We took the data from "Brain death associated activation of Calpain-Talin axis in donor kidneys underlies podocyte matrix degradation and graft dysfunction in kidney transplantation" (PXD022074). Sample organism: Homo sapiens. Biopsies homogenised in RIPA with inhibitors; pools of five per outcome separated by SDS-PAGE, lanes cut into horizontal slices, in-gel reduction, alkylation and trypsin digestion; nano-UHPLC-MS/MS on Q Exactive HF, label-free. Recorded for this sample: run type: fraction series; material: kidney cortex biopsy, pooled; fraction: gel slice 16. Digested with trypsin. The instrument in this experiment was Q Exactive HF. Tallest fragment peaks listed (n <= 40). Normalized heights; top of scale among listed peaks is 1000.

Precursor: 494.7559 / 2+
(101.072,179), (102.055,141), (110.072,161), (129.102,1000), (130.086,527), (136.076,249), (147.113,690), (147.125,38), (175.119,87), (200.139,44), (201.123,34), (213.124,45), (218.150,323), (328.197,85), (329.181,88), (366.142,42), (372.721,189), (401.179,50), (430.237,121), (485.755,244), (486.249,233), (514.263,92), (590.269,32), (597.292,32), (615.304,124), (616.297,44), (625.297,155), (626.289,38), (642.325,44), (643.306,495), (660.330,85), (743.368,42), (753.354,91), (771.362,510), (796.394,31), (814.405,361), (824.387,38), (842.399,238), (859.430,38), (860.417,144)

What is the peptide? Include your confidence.
EDRLEQAK [0.99]

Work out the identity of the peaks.
y1	147.11
y2	218.15
y6++	372.72
y7++	430.24
b3	401.18
b4	514.26
b5	643.31
b6	771.36
b7	842.40
y1-H2O	129.10
y1-NH3	130.09
y2-H2O	200.14
y2-NH3	201.12
y3-H2O	328.20
y3-NH3	329.18
b5-H2O	625.30
b6-H2O	753.35
b7-H2O	824.39
a1	102.06
a6	743.37
a7	814.41
prec-H2O++	485.76
prec-NH3++	486.25
immonium Q	101.07